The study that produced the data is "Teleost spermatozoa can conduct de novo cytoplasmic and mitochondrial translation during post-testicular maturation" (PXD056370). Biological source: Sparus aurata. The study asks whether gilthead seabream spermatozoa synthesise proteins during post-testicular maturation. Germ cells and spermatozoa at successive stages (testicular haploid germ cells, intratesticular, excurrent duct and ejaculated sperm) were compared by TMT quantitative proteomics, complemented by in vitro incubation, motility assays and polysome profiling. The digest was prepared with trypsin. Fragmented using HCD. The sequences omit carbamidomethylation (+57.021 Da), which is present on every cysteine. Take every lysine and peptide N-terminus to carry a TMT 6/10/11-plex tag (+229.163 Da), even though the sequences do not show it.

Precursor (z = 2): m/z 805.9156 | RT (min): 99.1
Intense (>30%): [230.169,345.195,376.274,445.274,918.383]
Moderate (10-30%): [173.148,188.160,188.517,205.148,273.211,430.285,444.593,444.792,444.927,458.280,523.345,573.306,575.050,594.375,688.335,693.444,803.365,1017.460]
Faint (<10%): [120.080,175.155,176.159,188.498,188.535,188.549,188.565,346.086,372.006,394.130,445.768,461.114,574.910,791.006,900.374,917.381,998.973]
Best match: DLDDDDVAFK, very high
Modified residues: only the fixed ones | Chemical formula: C65[13C]8H113N13[15N]2O25 | Theoretical neutral mass: 1609.8241 Da | Mass error: -4.6 ppm | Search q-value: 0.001 | Precursor neutral mass: 1609.817 Da
Ions assigned:
ion	m/z
imm F	120.080
intact tag	230.169
b1	345.195
internal DDD	346.086
y1	376.274
a2	430.285
b2	458.280
internal DDDD	461.114
y2	523.345
b3	573.306
y3	594.375
b4	688.335
y4	693.444
b5	803.365
b6-H2O	900.374
b6	918.383
b7	1017.460